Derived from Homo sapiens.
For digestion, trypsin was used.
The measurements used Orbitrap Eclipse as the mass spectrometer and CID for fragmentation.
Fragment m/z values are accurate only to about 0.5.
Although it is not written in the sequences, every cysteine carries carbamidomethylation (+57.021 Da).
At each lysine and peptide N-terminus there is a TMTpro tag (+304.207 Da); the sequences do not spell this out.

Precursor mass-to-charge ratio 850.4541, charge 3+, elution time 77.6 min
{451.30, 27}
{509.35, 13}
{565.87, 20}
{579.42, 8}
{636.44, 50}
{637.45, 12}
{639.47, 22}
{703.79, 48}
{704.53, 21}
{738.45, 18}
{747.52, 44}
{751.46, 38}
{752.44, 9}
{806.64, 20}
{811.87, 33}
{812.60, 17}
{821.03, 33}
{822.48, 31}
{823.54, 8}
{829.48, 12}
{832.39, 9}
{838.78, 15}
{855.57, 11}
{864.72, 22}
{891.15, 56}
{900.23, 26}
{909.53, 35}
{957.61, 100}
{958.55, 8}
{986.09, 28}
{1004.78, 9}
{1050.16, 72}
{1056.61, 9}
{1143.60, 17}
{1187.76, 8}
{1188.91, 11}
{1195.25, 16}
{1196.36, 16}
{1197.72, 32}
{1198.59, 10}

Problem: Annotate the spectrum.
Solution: y1 +K (451.30), y2 +Q (579.42), y3 +G (636.44), y4 +D (751.46), y5 +A (822.48), y6 +S (909.53), y7 +F (1056.61), y8 +S (1143.60), b6^2+ (509.35), b7^2+ +L (565.87), b8^2+ +F (639.47), b9^2+ +E (703.79), b10^2+ +S (747.52), b11^2+ +F (821.03), b12^2+ +S (864.72), b13^2+ +A (900.23), b14^2+ +D (957.61), b15^2+ +G (986.09), b16^2+ +Q (1050.16), b10-18^2+ (738.45), b12-18^2+ (855.57), b13-18^2+ (891.15), y3 13C (637.45), y4 13C (752.44), y5 13C (823.54)

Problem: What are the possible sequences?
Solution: RAEVQELFESFSADGQK
Probability: 0.99

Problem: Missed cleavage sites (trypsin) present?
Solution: The peptide has 1, after R1.

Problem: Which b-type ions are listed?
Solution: b6, b7, b8, b9, b10, b11, b12, b13, b14, b15 and b16.